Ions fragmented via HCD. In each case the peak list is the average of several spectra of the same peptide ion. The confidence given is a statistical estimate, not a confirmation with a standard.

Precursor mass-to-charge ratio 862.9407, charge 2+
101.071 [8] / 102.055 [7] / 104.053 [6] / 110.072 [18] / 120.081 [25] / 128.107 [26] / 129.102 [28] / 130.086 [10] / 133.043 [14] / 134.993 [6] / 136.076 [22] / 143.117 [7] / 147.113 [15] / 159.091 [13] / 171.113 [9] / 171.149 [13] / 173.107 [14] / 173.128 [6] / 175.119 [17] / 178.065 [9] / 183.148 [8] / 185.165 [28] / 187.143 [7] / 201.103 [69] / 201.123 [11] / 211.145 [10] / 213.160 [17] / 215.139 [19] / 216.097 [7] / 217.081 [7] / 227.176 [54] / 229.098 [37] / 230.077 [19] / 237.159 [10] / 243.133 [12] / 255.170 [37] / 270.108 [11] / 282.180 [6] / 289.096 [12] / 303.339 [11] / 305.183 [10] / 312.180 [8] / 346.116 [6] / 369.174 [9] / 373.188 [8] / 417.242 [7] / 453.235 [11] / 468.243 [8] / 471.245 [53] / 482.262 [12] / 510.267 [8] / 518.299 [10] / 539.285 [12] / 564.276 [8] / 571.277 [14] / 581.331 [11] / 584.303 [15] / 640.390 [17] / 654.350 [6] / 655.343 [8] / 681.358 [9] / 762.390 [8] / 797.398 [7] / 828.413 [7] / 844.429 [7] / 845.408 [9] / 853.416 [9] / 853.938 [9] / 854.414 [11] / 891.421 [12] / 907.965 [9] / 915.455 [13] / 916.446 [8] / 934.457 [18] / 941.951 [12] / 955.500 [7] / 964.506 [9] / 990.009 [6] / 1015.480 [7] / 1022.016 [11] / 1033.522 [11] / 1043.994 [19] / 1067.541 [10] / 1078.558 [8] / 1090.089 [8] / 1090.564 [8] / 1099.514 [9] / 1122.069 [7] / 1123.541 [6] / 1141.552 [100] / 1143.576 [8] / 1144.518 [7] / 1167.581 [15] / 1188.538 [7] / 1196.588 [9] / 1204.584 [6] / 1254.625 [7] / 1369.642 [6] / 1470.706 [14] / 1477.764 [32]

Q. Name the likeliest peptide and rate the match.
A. (ac)-LVTDLPESFYTQAAK, probability 99%

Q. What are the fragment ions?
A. 1141.55 = y10; 227.18 = a2; 471.25 = b4; 255.17 = b2; 129.10 = y1-H2O; 128.11 = a1; 120.08 = imm. F; 136.08 = imm. Y; 147.11 = y1; 571.28 = y10(2+); 1470.71 = y13; 915.46 = y8; 201.12 = y2-NH3; 854.41 = prec-NH3(2+); 453.24 = b4-H2O; 237.16 = b2-H2O; 518.30 = y5; 130.09 = y1-NH3; 853.94 = prec-H2O(2+); 101.07 = imm. Q; 916.45 = y8 isotope; 828.41 = y7; 1254.63 = y11; 417.24 = y4; 102.06 = imm. E; 1123.54 = y10-H2O; 1369.64 = y12

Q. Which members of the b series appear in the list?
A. b2 and b4.